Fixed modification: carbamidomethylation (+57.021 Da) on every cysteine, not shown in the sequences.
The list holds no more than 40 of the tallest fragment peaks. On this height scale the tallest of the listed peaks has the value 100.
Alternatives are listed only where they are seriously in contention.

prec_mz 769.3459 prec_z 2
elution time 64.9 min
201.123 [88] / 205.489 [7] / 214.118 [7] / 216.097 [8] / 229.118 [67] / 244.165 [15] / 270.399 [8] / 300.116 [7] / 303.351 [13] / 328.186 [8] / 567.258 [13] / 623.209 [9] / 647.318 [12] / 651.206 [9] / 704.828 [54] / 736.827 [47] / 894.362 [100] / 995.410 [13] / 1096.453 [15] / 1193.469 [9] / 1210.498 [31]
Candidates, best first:
1) DIVNTTPDDCYPK [99%]
Formula: C65H100N16O25S; Calculated monoisotopic mass: 1536.6766 Da; Precursor error: +0.4 ppm; Share of listed intensity explained: 71%; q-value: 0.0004; Observed mass: 1536.677 Da; Order taken from the database: D1-I2, P7-D9, C10-Y11, P12-K13
Matched peaks:
- 894.362: y7
- 201.123: a2
- 229.118: b2
- 1210.498: y10
- 244.165: y2
- 1096.453: y9
- 995.410: y8
- 567.258: y4
- 1193.469: y10-NH3
- 651.206: int PDDCY
- 328.186: b3
- 216.097: int NT
- 214.118: int VN

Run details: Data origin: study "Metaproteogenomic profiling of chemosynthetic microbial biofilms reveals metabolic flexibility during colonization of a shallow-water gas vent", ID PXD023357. The sample: organism: microbial mat metagenome (Epsilon- and Gammaproteobacteria); material: filamentous microbial biofilm; setting: shallow-water marine gas vent, about 3 m depth; extract: total protein, Laemmli buffer and urea, in-gel trypsin digest; method: label-free nanoLC-MS/MS, C18, Q Exactive HF, data-dependent acquisition. The digesting enzyme was trypsin.